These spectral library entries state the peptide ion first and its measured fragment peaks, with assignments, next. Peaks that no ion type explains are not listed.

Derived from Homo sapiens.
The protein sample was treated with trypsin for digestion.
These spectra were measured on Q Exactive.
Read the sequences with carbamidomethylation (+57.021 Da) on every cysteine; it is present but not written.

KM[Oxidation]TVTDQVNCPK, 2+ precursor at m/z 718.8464
1308.570 ... 61 <y(11)>
1244.595 ... 172 <y(11)-CH4SO>
1161.556 ... 419 <y(10)>
1060.497 ... 167 <y(9)>
961.437 ... 424 <y(8)>
860.388 ... 170 <y(7)>
745.364 ... 227 <y(6)>
692.319 ... 61 <b(6)>
617.300 ... 51 <y(5)>
518.239 ... 190 <y(4)>
404.195 ... 212 <y(3)>
276.137 ... 265 <b(2)>
249.090 ... 147 <internal M[Oxidation]T>
244.165 ... 624 <y(2)>
226.155 ... 96 <y(2)-H2O>
212.140 ... 399 <b(2)-CH4SO>
147.112 ... 70 <y(1)>
133.042 ... 57 <imm(C(cam))>
129.102 ... 1000 <y(1)-H2O>
101.108 ... 80 <a(1)>
Conf.: confident, 99%

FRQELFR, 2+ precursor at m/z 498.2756
831.444 ... 45 <y(6)-NH3>
821.430 ... 160 <b(6)>
793.430 ... 108 <a(6)>
692.373 ... 239 <y(5)>
674.364 ... 216 <b(5)>
564.315 ... 45 <y(4)>
561.280 ... 173 <b(4)>
435.271 ... 116 <y(3)>
322.187 ... 73 <y(2)>
305.162 ... 77 <y(2)-NH3>
304.175 ... 74 <b(2)>
287.151 ... 255 <b(2)-NH3>
175.119 ... 626 <y(1)>
158.093 ... 192 <y(1)-NH3>
120.081 ... 1000 <imm(F)>
112.087 ... 103 <imm(R-NH3)>
101.071 ... 29 <imm(Q)>
Conf.: confident, 99%

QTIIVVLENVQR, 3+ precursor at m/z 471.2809
857.479 ... 121 <y(7)>
758.416 ... 571 <y(6)>
741.387 ... 120 <y(6)-NH3>
654.416 ... 131 <b(6)>
645.332 ... 972 <y(5)>
636.410 ... 224 <b(6)-H2O>
627.322 ... 199 <y(5)-H2O>
555.351 ... 304 <b(5)>
537.341 ... 404 <b(5)-H2O>
516.290 ... 1000 <y(4)>
499.260 ... 136 <y(4)-NH3>
456.286 ... 293 <b(4)>
439.257 ... 197 <b(4)-NH3>
438.270 ... 201 <b(4)-H2O>
402.246 ... 300 <y(3)>
343.199 ... 246 <b(3)>
328.223 ... 135 <internal TII>
325.187 ... 188 <b(3)-H2O>
303.178 ... 381 <y(2)>
286.151 ... 243 <y(2)-NH3>
243.133 ... 187 <internal LE>
230.114 ... 163 <b(2)>
228.135 ... 135 <internal VQ>
215.139 ... 274 <internal TI>
213.160 ... 146 <internal IV>
212.103 ... 135 <b(2)-H2O>
185.164 ... 153 <internal IV-CO>
175.119 ... 550 <y(1)>
102.055 ... 354 <imm(E)>
Conf.: confident, 99%

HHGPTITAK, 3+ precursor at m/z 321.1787
530.248 ... 179 <b(5)>
512.237 ... 226 <b(5)-H2O>
332.146 ... 546 <b(3)>
319.198 ... 535 <y(3)>
314.136 ... 680 <b(3)-H2O>
275.125 ... 672 <b(2)>
218.150 ... 450 <y(2)>
201.124 ... 173 <y(2)-NH3>
147.113 ... 1000 <y(1)>
130.087 ... 641 <y(1)-NH3>
129.102 ... 873 <y(1)-H2O>
110.072 ... 761 <imm(H)>
Conf.: confident, 99%